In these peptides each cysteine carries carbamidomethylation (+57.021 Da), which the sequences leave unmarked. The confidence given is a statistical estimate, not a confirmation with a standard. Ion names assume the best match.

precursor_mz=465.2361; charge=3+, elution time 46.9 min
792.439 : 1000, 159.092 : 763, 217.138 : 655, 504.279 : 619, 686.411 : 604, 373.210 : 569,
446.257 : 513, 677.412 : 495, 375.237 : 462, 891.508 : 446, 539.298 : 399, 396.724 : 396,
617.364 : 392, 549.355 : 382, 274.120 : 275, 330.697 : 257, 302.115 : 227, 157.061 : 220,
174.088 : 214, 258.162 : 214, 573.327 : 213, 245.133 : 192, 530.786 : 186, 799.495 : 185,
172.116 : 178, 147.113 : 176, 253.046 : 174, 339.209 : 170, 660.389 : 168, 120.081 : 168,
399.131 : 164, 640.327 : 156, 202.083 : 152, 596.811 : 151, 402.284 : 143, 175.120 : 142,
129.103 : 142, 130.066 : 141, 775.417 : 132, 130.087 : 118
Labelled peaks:
792.439 y6
159.092 imm(W)
446.257 y7(2+)
677.412 y5
891.508 y7
539.298 y8(2+)
396.724 y6(2+)
549.355 y4
274.120 internal-DW-CO
330.697 y5-NH3(2+)
302.115 internal-DW
174.088 a2
530.786 y8-NH3(2+)
147.113 y1
339.209 y5(2+)
660.389 y5-NH3
120.081 imm(F)
640.327 y10(2+)
202.083 b2
596.811 y9(2+)
402.284 y3
129.103 y1-H2O
775.417 y6-NH3
130.087 y1-NH3
First choice: NSDWVDQFRVK (confidence 0.99)
Molecular formula: C62H92N18O19; Precursor error: +5.6 ppm; Intensity explained: 59%; Cleavages seen: 9 of 10; Protein: C-Jun-amino-terminal kinase-interacting protein 1 (MAPK8IP1, Q9UQF2); Protein positions: 560-570; Precursor neutral mass: 1392.686 Da

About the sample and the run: The sample was sourced from Homo sapiens. For digestion, trypsin was used. The data were collected using HCD fragmentation.